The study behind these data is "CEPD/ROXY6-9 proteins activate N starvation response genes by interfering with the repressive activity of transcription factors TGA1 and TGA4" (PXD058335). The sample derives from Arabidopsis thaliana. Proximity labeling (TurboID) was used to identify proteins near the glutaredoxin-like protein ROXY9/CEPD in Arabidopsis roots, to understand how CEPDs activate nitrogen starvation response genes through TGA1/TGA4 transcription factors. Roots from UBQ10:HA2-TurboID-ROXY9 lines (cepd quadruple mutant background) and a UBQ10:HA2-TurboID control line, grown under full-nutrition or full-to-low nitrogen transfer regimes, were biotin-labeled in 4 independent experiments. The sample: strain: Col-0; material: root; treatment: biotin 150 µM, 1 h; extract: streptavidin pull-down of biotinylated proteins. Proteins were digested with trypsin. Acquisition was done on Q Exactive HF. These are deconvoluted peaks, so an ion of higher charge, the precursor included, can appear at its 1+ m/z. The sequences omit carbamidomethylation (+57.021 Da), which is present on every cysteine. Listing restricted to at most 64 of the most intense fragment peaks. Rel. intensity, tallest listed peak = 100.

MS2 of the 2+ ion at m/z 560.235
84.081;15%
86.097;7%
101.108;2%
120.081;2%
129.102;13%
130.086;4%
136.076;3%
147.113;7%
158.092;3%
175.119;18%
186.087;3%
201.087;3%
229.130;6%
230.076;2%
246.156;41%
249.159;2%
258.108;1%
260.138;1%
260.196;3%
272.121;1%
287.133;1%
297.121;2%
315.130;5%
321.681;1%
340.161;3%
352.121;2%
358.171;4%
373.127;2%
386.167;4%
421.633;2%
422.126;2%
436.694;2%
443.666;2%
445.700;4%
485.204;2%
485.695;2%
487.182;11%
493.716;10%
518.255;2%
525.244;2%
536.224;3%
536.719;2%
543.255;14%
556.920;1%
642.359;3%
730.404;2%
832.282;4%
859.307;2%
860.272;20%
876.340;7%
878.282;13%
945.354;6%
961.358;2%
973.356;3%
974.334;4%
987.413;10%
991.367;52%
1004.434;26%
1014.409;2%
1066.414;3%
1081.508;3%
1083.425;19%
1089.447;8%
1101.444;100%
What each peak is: y1 (147.113); y2 (260.196); y7++ (445.700); y8 (1004.434); b2 (230.076); b7 (860.272); b8 (973.356); y1-H2O (129.102); y1-NH3 (130.086); y7-H2O++ (436.694); y8-NH3 (987.413); y8-H2O++ (493.716); a7 (832.282); immonium K-NH3 (84.081); immonium L/I (86.097); immonium K (101.108); immonium Y (136.076)
Ranked matches:
- DNVSNYELK + a calcium ion in place of two protons (+37.947 Da) (site open) [0.90]
Precursor neutral mass: 1118.455 Da